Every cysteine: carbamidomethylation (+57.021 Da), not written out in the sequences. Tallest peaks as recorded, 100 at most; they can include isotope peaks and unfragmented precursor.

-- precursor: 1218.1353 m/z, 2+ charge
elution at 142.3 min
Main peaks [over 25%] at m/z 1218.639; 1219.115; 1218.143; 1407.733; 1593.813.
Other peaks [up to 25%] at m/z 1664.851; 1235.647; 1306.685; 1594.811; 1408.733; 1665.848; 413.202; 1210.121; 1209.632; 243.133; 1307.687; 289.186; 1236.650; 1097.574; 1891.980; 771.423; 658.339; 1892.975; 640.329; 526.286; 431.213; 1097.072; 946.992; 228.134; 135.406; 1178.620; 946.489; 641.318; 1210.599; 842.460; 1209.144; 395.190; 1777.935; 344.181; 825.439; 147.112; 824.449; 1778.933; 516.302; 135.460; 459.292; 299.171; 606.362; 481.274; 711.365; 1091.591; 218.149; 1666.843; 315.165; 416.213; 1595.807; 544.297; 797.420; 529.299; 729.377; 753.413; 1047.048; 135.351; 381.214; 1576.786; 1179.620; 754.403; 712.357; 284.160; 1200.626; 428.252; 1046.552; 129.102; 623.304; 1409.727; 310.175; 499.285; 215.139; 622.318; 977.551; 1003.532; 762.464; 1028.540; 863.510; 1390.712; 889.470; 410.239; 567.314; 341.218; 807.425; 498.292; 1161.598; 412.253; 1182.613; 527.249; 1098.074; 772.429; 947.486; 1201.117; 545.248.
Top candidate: IETSINLAWTAGSNNTRFGIAAK
Certainty: confident, 99%
Chemical formula: C107H171N31O34
Mass error: -1.8 ppm
Cleavages seen: 21 of 22
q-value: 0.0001
Protein match: Non-selective voltage-gated ion channel VDAC3 (VDAC3, Q9Y277)
Protein positions: 202-224
Protein's organism: Homo sapiens
Residues whose order the peaks leave open: G19-I20
Fragment assignments:
- 129.102: y(1)-H2O
- 147.112: y(1)
- 215.139: a(2)
- 218.149: y(2)
- 228.134: int(IN)
- 243.133: b(2)
- 289.186: y(3)
- 299.171: int(NLA)
- 315.165: int(SIN)
- 341.218: int(INL)
- 344.181: b(3)
- 412.253: int(INLA)
- 413.202: b(4)-H2O
- 416.213: int(TSIN)
- 428.252: int(SINL)
- 431.213: b(4)
- 459.292: y(5)
- 516.302: a(5)
- 526.286: b(5)-H2O
- 544.297: b(5)
- 606.362: y(6)
- 640.329: b(6)-H2O
- 641.318: b(6)-NH3
- 658.339: b(6)
- 753.413: b(7)-H2O
- 754.403: b(7)-NH3
- 762.464: y(7)
- 771.423: b(7)
- 772.429: b(7) 13C
- 824.449: b(8)-H2O
- 825.439: b(8)-NH3
- 842.460: b(8)
- 863.510: y(8)
- 889.470: y(17)^2
- 946.489: y(18)^2
- 946.992: y(18)^2 13C
- 947.486: y(18)^2 13C2
- 977.551: y(9)
- 1028.540: b(9)
- 1046.552: y(20)^2
- 1047.048: y(20)^2 13C
- 1091.591: y(10)
- 1097.072: y(21)^2
- 1097.574: y(21)^2 13C
- 1098.074: y(21)^2 13C2
- 1161.598: y(22)^2
- 1178.620: y(11)
- 1179.620: y(11) 13C
- 1182.613: b(11)-H2O
- 1200.626: b(11)
- 1209.632: precursor-NH3^2
- 1218.143: precursor^2
- 1218.639: precursor^2 13C
- 1235.647: y(12)
- 1236.650: y(12) 13C
- 1306.685: y(13)
- 1307.687: y(13) 13C
- 1390.712: y(14)-NH3
- 1407.733: y(14)
- 1408.733: y(14) 13C
- 1409.727: y(14) 13C2
- 1576.786: y(15)-NH3
- 1593.813: y(15)
- 1594.811: y(15) 13C
- 1595.807: y(15) 13C2
- 1664.851: y(16)
- 1665.848: y(16) 13C
- 1666.843: y(16) 13C2
- 1777.935: y(17)
- 1778.933: y(17) 13C
- 1891.980: y(18)
- 1892.975: y(18) 13C

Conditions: The sample was obtained from Homo sapiens. The enzyme used for digestion was trypsin. Fragmentation was done with HCD.